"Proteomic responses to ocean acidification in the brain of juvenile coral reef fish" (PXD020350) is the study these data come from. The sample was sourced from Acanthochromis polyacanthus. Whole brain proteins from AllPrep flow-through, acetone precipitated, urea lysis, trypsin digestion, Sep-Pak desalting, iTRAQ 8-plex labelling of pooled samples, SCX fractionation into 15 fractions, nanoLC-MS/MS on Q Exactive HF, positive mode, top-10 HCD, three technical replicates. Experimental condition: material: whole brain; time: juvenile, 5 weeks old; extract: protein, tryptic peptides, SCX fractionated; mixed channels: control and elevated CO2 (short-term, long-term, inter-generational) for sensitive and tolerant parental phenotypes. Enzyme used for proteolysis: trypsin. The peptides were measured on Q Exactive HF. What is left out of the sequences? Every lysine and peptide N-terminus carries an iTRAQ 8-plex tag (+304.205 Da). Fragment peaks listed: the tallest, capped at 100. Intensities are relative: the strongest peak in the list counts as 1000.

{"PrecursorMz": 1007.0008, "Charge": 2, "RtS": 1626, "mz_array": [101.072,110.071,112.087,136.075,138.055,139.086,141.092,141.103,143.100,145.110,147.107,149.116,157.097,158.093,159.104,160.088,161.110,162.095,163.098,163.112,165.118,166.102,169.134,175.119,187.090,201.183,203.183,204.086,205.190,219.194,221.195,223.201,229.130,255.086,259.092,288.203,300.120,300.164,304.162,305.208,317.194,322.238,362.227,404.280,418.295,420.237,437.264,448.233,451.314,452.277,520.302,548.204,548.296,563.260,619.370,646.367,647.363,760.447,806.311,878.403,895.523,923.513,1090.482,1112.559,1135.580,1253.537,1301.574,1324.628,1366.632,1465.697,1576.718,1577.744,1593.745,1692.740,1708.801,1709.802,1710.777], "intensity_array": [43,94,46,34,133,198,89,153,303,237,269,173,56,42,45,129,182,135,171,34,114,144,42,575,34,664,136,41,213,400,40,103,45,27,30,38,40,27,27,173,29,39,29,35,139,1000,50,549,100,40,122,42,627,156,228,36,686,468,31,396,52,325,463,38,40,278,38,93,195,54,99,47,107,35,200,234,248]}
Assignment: DQVIYPDSVEDMAAR - very strong
Mods: only the fixed ones | Molecular formula: C79[13C]7H137N22[15N]O30S | Precursor error: +2.1 ppm | Matched intensity: 52% | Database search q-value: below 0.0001 | Precursor neutral mass: 2011.987 Da | Stretches of unproven order: P6-D7, S8-E10
Fragment matches:
immonium Q 101.072
immonium R-NH3 112.087
immonium Y 136.075
y1-NH3 158.093
y1 175.119
y2-NH3 229.130
internal PDS 300.120
y3-NH3 300.164
y3 317.194
b1 420.237
y4 448.233
a2 520.302
b2 548.296
y5 563.260
a3 619.370
b3 647.363
b4 760.447
y8 878.403
a5 895.523
b5 923.513
y10 1090.482
b7 1135.580
y11 1253.537
y12 1366.632
y13 1465.697
y14-NH3 1576.718
y14 1593.745